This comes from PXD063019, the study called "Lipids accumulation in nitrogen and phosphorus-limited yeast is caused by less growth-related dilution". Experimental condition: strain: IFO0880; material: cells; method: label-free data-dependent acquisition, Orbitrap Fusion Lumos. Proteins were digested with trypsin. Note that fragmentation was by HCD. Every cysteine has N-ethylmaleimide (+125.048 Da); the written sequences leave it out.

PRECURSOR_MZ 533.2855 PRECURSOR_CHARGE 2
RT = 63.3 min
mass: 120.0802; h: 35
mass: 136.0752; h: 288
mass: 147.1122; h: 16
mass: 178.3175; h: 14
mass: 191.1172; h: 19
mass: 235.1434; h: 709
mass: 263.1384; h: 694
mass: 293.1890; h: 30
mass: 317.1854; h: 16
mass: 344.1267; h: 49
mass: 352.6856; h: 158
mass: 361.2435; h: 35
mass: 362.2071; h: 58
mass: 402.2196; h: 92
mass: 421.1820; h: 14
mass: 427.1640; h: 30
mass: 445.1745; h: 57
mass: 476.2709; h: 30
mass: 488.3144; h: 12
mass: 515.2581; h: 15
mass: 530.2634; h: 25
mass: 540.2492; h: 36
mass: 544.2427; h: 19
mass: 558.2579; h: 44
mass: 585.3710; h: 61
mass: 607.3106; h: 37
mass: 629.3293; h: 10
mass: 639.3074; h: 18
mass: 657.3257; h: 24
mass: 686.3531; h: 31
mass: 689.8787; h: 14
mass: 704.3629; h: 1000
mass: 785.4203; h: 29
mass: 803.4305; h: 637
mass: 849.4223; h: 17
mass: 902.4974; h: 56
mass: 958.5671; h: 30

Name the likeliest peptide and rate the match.
YVVPMDTIK
P(correct): 99%

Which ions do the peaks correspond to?
136.0752 = imm. Y, 147.1122 = y(1), 235.1434 = a(2), 263.1384 = b(2), 344.1267 = int PMD, 352.6856 = y(6)++, 361.2435 = y(3), 362.2071 = b(3), 402.2196 = y(7)++, 445.1745 = int PMDT, 476.2709 = y(4), 558.2579 = int PMDTI, 607.3106 = y(5), 686.3531 = y(6)-H2O, 704.3629 = y(6), 785.4203 = y(7)-H2O, 803.4305 = y(7), 902.4974 = y(8)

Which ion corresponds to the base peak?
The peak at m/z 704.3629 is assigned to y(6), which represents the last 6 residues (PMDTIK), charge 1+.

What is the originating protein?
leucine--tRNA ligase (Rt10032_c11g4397, A0A511KJ46, Rhodotorula toruloides), residues 424 to 432; it is shared, with other genes numbering 2.

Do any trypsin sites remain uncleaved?
Zero.

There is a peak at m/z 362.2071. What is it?
Peak at m/z 362.2071, assigned b(3): the first 3 residues (YVV), charge 1+.